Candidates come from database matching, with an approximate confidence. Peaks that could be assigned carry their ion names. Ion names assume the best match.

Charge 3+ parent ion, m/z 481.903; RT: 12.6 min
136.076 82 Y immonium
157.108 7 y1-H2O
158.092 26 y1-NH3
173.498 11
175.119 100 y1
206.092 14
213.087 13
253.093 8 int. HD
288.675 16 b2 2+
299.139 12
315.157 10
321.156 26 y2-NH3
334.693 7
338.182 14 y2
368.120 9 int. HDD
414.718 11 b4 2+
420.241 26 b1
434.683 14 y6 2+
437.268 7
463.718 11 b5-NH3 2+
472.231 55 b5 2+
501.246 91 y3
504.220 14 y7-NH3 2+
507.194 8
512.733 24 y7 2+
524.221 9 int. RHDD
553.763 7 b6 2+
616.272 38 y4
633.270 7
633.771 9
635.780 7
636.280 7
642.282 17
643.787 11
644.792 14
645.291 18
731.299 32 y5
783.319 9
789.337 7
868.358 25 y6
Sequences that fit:
  (+304.21)-DRHDDYYR (prob. 99%)
Modifications: a TMTpro tag on the N-terminus | Matched intensity: 78% | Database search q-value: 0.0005 | Source protein: Cleavage and polyadenylation specificity factor subunit 6 (Cpsf6, A6IGS9) | Protein's organism: Rattus norvegicus | Measured neutral mass: 1442.687 Da | Order taken from the database: none

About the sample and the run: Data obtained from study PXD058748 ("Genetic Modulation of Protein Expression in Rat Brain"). Organism: Rattus norvegicus. Recorded for this sample: material: whole brain. For digestion, trypsin was used. These are HCD spectra acquired on Orbitrap Fusion.